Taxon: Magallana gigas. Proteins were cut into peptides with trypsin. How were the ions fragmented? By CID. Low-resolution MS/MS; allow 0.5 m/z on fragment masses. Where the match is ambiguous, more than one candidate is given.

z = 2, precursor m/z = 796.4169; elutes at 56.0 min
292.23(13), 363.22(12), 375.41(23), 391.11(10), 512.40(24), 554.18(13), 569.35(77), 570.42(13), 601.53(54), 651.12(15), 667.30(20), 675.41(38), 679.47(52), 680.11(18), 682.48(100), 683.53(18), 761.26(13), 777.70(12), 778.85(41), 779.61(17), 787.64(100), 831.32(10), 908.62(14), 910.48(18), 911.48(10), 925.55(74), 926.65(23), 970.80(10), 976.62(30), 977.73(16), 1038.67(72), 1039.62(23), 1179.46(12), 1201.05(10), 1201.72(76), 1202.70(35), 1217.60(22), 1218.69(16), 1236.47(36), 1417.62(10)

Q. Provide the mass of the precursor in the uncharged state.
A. M = (m/z − 1.00728) × 2 = 1590.819 Da.

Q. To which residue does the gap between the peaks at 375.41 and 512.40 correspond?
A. The difference is 136.99, which corresponds to histidine (H), residue mass 137.06.

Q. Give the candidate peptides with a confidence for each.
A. AYGVYLQDLGHSLR 0.99

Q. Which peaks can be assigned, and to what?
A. 292.23: b3; 363.22: a4; 375.41: y3; 512.40: y4; 554.18: b5; 569.35: y5; 570.42: y5 13C; 601.53: y10++; 651.12: y11++; 667.30: b6; 679.47: y12++; 682.48: y6; 683.53: y6 13C; 761.26: y13++; 787.64: prec-H2O++; 910.48: b8; 911.48: b8 13C; 925.55: y8; 926.65: y8 13C; 1038.67: y9; 1039.62: y9 13C; 1201.72: y10; 1202.70: y10 13C; 1217.60: b11; 1218.69: b11 13C

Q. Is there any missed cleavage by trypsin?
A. No missed sites.

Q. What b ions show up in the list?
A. b3, b5, b6, b8 and b11.

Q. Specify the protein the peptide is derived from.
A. Thioredoxin peroxidase (CGI_10024227, K1QLH0), residues 163 to 176.

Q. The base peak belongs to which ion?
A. The signal at m/z 787.64 corresponds to prec-H2O++, namely the whole peptide after loss of water.